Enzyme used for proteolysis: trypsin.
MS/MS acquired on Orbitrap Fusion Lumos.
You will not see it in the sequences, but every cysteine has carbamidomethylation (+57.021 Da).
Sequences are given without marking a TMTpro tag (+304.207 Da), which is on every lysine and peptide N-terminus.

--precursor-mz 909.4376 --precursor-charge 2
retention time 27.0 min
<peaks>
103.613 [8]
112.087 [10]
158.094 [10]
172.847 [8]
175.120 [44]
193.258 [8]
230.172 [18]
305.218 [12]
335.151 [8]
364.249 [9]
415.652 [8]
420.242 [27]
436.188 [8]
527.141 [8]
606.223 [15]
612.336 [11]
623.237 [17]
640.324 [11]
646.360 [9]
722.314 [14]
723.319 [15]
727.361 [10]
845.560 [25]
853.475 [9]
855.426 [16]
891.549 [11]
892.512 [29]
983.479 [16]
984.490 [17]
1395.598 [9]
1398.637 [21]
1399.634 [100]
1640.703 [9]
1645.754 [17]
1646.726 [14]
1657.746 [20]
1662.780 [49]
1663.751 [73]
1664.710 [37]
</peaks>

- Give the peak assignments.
  175.12 y1 +R, 335.15 y2 +C, 623.24 y4 +CQ, 722.31 y5 +V, 1398.64 y11, 420.24 b1 +D, 640.32 b3 +GY, 727.36 b4 +S, 855.43 b5 +Q, 983.48 b6 +Q, 158.09 y1-NH3, 606.22 y4-NH3, 612.34 a3, 436.19 internal-GYSQ, 112.09 immonium R-NH3, 305.22 intact tag, 984.49 b6 iso1

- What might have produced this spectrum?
  DGYSQQIVCQCR
Estimated probability: 99%